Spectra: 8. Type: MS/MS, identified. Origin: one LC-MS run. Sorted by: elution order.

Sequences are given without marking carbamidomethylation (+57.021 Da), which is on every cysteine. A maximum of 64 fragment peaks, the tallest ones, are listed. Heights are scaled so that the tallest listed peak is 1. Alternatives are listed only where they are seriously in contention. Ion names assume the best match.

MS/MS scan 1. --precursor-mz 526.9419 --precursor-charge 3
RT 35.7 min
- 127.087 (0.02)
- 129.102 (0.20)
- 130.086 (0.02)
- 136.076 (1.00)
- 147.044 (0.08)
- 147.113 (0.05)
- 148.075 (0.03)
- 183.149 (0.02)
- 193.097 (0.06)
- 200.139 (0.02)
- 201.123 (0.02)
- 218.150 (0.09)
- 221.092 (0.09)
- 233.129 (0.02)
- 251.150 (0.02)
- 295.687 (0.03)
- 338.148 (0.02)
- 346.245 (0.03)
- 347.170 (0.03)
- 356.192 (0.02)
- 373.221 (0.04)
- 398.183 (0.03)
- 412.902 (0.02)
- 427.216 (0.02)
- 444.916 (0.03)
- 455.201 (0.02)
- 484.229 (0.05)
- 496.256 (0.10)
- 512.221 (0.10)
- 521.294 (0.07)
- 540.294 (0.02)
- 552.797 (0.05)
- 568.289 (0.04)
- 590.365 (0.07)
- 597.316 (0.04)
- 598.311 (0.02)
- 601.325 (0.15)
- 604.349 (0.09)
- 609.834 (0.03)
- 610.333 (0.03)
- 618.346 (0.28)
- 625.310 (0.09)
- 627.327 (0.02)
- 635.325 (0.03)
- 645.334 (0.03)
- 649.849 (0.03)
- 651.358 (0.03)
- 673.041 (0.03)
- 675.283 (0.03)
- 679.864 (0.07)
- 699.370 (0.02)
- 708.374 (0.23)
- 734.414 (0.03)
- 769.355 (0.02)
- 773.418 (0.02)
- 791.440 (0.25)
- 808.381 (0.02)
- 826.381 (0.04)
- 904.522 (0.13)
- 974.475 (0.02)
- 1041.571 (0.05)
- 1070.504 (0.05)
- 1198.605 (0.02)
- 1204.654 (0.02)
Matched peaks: 147.113 y1, 218.150 y2, 346.245 y3, 590.365 y5, 295.687 y5^2+, 734.414 y7, 791.440 y8, 904.522 y9, 1041.571 y10, 521.294 y10^2+, 1204.654 y11, 651.358 y12^2+, 679.864 y13^2+, 708.374 y14^2+, 221.092 b2, 675.283 b6, 338.148 b6^2+, 129.102 y1-H2O, 130.086 y1-NH3, 200.139 y2-H2O, 201.123 y2-NH3, 699.370 y14-H2O^2+, 193.097 a2, 251.150 int(HI), 373.221 int(PFK), 398.183 int(PYH), 455.201 int(GPYH), 568.289 int(PYHIG), 625.310 int(PYHIGG), 136.076 imm Y
Top candidate: YGGPYHIGGSPFKAK
Confidence: 0.99
Cleavages seen: 12 of 14 | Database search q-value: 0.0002

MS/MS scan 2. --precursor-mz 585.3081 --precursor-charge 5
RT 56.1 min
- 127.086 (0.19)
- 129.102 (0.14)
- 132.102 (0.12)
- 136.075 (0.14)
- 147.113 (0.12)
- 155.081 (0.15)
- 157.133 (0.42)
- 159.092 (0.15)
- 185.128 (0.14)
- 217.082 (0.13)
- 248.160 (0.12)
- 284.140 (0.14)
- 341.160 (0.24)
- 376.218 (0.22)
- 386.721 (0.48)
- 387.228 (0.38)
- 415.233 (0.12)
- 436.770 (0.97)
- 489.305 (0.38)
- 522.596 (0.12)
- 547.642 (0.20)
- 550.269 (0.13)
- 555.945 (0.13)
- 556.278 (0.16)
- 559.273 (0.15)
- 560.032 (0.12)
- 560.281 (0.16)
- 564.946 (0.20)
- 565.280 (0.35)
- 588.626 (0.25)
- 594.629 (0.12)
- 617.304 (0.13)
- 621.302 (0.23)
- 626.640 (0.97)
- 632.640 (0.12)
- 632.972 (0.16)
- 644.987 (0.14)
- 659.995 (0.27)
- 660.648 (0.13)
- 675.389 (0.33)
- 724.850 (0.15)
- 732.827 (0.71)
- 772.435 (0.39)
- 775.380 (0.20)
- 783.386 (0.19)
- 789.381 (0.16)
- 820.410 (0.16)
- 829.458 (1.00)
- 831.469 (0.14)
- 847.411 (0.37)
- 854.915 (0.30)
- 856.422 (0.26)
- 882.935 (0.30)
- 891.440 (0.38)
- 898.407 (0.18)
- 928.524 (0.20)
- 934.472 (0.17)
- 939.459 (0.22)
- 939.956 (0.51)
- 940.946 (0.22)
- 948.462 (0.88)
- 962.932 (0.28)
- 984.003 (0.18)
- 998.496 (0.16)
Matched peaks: 147.113 y1, 248.160 y2, 376.218 y3, 489.305 y4, 675.389 y5, 772.435 y6, 386.721 y6^2+, 829.458 y7, 415.233 y7^2+, 928.524 y8, 891.440 b15^2+, 594.629 b15^3+, 948.462 b16^2+, 632.640 b16^3+, 129.102 y1-H2O, 783.386 b13-NH3^2+, 847.411 b14-NH3^2+, 882.935 b15-NH3^2+, 939.459 b16-H2O^2+, 939.956 b16-NH3^2+, 341.160 int(GPW), 159.092 imm W, 632.972 b16^3+ isotope
Top candidate: QQSNEHLRRQFASQANVVGPWIQTK
Confidence: 0.90
Cleavages seen: 10 of 24 | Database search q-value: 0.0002

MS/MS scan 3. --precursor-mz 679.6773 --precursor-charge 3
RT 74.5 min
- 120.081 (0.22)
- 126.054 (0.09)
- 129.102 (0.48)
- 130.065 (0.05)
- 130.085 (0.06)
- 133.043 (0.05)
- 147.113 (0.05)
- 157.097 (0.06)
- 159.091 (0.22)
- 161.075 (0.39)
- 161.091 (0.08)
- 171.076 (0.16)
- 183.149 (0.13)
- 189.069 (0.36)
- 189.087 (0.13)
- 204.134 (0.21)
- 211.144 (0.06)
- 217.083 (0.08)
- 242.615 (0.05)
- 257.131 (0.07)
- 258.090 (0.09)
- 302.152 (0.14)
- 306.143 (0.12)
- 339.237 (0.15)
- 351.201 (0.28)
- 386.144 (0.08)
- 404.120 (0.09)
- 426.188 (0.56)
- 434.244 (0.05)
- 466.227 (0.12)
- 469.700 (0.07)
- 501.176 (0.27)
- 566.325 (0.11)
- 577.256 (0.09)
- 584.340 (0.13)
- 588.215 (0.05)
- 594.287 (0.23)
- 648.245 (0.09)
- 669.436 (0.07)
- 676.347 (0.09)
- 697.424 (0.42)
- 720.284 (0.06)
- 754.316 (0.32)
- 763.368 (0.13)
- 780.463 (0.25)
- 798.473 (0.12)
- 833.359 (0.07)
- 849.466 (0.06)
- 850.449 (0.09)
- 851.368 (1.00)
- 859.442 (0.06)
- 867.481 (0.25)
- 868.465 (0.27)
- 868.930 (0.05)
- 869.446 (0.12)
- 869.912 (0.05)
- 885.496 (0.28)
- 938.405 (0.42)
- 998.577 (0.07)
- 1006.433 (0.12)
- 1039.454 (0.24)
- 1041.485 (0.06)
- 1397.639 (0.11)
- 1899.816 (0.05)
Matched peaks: 147.113 y1, 204.134 y2, 351.201 y3, 466.227 y4, 594.287 y5, 754.316 y6, 851.368 y7, 426.188 y7^2+, 938.405 y8, 469.700 y8^2+, 1039.454 y9, 1397.639 y13, 763.368 y14^2+, 189.069 b2, 302.152 b3, 885.496 b9, 998.577 b10, 129.102 y1-H2O, 130.085 y1-NH3, 577.256 y5-NH3, 833.359 y7-H2O, 859.442 y16-H2O^2+, 867.481 b9-H2O, 868.465 b9-NH3, 434.244 b9-H2O^2+, 161.075 a2, 161.091 int(ST-CO), 171.076 int(ST-H2O), 183.149 int(IP-CO), 189.087 int(ST), 211.144 int(IP), 258.090 int(PC), 339.237 int(PLK), 404.120 int(CQD), 501.176 int(PCQD), 584.340 int(PLKGST), 648.245 int(PCQDF), 120.081 imm F, 133.043 imm C(cam)
Top candidate: GMIPLKGSTLTSPCQDFGK
Confidence: 0.99
Cleavages seen: 14 of 18 | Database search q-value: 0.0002

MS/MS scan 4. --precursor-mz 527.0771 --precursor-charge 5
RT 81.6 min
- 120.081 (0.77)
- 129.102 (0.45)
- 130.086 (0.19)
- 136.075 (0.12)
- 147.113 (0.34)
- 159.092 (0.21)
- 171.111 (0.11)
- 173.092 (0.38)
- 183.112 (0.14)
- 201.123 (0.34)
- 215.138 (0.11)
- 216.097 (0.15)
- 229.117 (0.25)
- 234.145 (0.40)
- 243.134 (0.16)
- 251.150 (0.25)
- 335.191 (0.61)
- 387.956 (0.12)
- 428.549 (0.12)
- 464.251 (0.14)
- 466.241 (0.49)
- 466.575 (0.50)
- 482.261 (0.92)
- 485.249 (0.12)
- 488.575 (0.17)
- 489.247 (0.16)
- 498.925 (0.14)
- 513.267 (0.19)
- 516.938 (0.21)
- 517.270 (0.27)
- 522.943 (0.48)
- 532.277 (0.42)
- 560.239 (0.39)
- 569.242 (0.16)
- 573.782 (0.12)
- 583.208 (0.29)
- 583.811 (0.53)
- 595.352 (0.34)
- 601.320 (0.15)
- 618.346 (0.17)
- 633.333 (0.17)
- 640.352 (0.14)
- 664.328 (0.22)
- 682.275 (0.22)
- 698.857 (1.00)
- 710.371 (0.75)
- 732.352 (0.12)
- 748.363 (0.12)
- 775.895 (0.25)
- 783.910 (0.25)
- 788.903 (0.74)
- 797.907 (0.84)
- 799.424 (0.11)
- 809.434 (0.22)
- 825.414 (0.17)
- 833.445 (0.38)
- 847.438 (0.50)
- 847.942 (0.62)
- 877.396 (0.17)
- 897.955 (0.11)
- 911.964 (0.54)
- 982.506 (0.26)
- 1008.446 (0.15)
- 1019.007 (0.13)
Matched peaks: 147.113 y1, 234.145 y2, 335.191 y3, 482.261 y4, 595.352 y5, 710.371 y6, 809.434 y7, 825.414 y15^2+, 251.150 b2, 982.506 b8, 698.857 b12^2+, 466.241 b12^3+, 797.907 b14^2+, 532.277 b14^3+, 847.438 b15^2+, 911.964 b16^2+, 1019.007 b18^2+, 129.102 y1-H2O, 130.086 y1-NH3, 159.092 y3-H2O^2+, 464.251 y4-H2O, 633.333 b11-NH3^2+, 788.903 b14-H2O^2+, 183.112 int(TV-H2O), 201.123 int(TV), 215.138 int(EI-CO), 229.117 int(VE), 243.134 int(EI), 120.081 imm F, 466.575 b12^3+ isotope, 847.942 b15^2+ isotope
Top candidate: IHAREIFDSRGNPTVEVDLFTSK
Confidence: 0.99
Cleavages seen: 12 of 22 | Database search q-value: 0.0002

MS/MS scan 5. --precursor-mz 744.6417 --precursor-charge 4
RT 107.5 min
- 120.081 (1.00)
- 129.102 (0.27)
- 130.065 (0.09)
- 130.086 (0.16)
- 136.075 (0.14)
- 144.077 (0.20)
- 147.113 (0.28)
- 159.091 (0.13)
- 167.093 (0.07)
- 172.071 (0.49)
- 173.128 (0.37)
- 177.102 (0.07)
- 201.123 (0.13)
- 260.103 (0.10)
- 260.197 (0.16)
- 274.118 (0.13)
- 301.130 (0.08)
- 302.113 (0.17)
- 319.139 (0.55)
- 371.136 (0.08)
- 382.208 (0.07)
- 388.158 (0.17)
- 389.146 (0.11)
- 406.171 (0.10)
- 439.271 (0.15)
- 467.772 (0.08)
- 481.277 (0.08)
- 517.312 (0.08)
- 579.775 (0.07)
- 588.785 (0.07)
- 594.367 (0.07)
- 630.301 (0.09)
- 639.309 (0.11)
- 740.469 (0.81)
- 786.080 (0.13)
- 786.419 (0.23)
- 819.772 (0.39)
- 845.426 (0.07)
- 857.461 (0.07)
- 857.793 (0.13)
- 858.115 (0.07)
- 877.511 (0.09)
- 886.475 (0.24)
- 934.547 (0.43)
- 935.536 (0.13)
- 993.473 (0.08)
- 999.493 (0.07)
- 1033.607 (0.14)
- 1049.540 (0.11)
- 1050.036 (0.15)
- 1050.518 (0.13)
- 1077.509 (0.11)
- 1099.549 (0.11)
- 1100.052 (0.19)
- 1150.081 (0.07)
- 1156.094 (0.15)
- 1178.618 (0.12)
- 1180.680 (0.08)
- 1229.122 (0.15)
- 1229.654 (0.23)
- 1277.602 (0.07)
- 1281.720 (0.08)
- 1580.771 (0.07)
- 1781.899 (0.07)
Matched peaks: 147.113 y1, 260.197 y2, 740.469 y7, 877.511 y8, 439.271 y8^2+, 934.547 y9, 467.772 y9^2+, 1033.607 y10, 517.312 y10^2+, 1180.680 y11, 1281.720 y12, 1178.618 y22^2+, 786.080 y22^3+, 819.772 y23^3+, 857.461 y24^3+, 886.475 y25^3+, 172.071 b2, 319.139 b3, 406.171 b4, 129.102 y1-H2O, 130.086 y1-NH3, 301.130 b3-H2O, 302.113 b3-NH3, 388.158 b4-H2O, 389.146 b4-NH3, 144.077 a2, 173.128 int(SI-CO), 201.123 int(SI), 382.208 int(PGNL), 481.277 int(PGNLV), 120.081 imm F, 786.419 y22^3+ isotope, 857.793 y24^3+ isotope
Top candidate: NGFSITGGEFTRQAEVTFVGHPGNLVIK
Confidence: 0.90
Cleavages seen: 13 of 27 | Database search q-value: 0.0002

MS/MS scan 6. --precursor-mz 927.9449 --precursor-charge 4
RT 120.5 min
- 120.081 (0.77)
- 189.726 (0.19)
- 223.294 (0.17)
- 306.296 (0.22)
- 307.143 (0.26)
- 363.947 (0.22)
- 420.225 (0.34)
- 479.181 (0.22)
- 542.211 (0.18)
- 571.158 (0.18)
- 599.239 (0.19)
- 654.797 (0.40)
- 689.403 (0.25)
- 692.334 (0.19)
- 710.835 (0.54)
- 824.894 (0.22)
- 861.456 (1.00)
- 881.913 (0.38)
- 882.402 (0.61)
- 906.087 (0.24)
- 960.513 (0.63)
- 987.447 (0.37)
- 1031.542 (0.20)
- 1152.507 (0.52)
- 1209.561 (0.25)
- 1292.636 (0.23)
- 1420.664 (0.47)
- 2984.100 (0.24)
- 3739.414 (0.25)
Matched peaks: 307.143 y2, 420.225 y3, 689.403 y6, 861.456 y8, 960.513 y9, 1031.542 y10, 1420.664 b12, 710.835 b12^2+, 824.894 b14^2+, 881.913 b15^2+, 987.447 b17^2+, 1152.507 b20^2+, 120.081 imm F
Top candidate: ALENDPDCRHVIPMNPNTNDLFNAVGDGIVLCK
Confidence: 0.90
Cleavages seen: 11 of 32 | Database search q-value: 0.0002

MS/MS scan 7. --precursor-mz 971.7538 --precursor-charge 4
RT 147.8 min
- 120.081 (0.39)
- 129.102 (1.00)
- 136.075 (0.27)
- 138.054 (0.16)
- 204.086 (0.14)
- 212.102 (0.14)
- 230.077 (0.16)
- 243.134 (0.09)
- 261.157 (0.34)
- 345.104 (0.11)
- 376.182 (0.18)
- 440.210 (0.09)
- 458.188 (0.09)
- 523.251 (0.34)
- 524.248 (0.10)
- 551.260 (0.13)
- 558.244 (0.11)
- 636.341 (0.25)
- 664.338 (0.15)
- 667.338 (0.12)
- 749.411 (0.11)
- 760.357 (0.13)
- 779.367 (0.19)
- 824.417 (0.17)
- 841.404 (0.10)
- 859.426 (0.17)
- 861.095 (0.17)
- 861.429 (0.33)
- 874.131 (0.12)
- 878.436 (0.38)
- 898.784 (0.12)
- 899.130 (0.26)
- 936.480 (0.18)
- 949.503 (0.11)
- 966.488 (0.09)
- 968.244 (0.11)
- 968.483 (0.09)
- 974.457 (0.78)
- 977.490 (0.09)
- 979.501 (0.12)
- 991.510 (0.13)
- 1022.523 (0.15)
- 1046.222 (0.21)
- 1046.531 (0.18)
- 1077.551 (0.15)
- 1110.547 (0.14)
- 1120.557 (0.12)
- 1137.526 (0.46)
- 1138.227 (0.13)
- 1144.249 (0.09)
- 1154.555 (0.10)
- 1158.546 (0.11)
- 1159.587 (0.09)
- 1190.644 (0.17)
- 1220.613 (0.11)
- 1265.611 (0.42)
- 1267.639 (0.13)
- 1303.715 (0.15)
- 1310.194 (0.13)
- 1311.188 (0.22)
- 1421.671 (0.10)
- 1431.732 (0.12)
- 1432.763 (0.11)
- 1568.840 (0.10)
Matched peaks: 261.157 y2, 376.182 y3, 523.251 y4, 636.341 y5, 749.411 y6, 949.503 y8, 1077.551 y9, 1190.644 y10, 1303.715 y11, 1568.840 y13, 977.490 y16^2+, 1310.194 y22^2+, 760.357 b6, 859.426 b7, 974.457 b8, 1137.526 b9, 1265.611 b10, 861.095 b21^3+, 898.784 b22^3+, 936.480 b23^3+, 129.102 y1-H2O, 968.483 y16-H2O^2+, 841.404 b7-H2O, 212.102 int(PN), 230.077 int(DN), 243.134 int(LE), 440.210 int(PNLD), 120.081 imm F, 136.075 imm Y, 861.429 b21^3+ isotope
Top candidate: [-17.0265]-QYERSIVDYKPNLDLLEQQHQLIQEALIFDNK
Confidence: 0.99
Cleavages seen: 16 of 31 | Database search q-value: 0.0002

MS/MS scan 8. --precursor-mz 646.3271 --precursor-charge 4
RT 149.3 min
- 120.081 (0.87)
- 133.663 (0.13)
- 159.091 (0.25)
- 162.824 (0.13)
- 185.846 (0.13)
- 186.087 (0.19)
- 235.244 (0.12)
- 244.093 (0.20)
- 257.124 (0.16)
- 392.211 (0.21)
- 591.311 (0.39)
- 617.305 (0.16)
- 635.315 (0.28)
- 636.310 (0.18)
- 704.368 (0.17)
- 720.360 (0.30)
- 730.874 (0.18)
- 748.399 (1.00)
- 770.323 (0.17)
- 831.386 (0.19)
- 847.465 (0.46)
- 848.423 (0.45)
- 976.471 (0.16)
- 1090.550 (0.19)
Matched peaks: 392.211 y4, 591.311 y6, 720.360 y7, 848.423 y8, 976.471 y9, 635.315 b5, 748.399 b6, 847.465 b7, 1090.550 b9, 831.386 y8-NH3, 617.305 b5-H2O, 186.087 int(AN), 244.093 int(QD), 257.124 int(QQ), 120.081 imm F
Top candidate: ERFTTLVQDLANAFQQEAQTSGK
Confidence: 0.90
Cleavages seen: 9 of 22 | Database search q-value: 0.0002

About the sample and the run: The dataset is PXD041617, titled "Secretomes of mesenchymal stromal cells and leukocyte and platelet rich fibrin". The analysed material came from Homo sapiens. The study compares the secreted proteome of human bone marrow mesenchymal stromal cells with that of leukocyte- and platelet-rich fibrin, an established growth-factor therapy, in the context of wound healing and regeneration. Conditioned media from three donors per group were analysed by label-free quantitative proteomics, with an additional pooled sample per group. Conditioned media (48 h supplement-free culture or L-PRF), 3 kDa ultrafiltration, BCA assay, 10 µg protein trypsin digested; 0.5 µg peptides on Ultimate 3000 nano-LC with Orbitrap Exploris 480, label-free quantitation. Cleaved with trypsin. Fragmentation mode: HCD.